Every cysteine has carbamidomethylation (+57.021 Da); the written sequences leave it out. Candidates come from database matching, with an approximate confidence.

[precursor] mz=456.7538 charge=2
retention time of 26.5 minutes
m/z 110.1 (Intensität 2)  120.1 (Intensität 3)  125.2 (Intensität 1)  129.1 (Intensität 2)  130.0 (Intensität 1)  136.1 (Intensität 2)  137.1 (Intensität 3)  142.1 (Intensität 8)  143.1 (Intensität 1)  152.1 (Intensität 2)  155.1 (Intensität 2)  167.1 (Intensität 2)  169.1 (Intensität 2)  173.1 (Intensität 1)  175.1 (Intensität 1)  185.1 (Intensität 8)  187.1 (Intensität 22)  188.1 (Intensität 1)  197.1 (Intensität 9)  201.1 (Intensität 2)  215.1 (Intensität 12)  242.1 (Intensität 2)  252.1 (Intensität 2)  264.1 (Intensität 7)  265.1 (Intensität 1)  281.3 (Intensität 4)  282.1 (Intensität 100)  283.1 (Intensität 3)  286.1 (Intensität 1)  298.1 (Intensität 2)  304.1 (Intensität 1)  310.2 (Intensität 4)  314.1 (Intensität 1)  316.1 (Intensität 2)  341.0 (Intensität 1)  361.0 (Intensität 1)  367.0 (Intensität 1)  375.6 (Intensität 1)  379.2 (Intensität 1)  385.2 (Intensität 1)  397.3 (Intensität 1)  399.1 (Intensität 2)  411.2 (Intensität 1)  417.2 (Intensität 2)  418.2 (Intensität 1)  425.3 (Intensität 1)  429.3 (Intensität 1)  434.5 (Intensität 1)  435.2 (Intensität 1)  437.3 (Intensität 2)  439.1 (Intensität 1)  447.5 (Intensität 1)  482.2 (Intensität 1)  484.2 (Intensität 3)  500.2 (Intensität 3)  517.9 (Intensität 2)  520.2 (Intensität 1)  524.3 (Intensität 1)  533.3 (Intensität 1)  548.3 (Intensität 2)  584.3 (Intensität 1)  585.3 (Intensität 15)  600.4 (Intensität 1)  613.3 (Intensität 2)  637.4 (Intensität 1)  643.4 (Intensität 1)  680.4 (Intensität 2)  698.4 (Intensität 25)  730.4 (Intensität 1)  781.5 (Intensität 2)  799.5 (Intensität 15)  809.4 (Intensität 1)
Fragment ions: 185.1 is y1 | 187.1 is a2 | 197.1 is b2-18 | 215.1 is b2 | 264.1 is y2-18 | 282.1 is y2 | 310.2 is b3-18 | 484.2 is y4 | 585.3 is y5 | 698.4 is y6 | 799.5 is y7
What it could be:
1) ITLTSDPR(+10), probability 0.99
Theoretical neutral mass: 911.4952 Da | Error: -2.3 ppm | Matched intensity: 68% | Bond coverage: 6 of 7 | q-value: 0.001 | Protein: Ubiquitin-fold modifier 1 (UFM1, P61960) | Residues: 8-15 | Measured neutral mass: 911.493 Da

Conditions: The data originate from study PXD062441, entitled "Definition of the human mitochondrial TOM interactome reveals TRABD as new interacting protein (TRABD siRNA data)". Sample: Homo sapiens. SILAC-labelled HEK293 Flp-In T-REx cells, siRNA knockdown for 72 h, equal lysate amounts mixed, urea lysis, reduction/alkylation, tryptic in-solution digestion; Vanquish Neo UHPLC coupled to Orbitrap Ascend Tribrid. Experimental condition: strain: HEK293 Flp-In T-REx; material: whole cell lysate; medium: SILAC DMEM high glucose with 10% dialyzed FBS; time: 72 h after siRNA transfection; silac mix: TRABD siRNA versus non-targeting siRNA. Proteolysis: trypsin. Acquired on Orbitrap Ascend with HCD. MS2 resolution: low (0.5 m/z tolerance).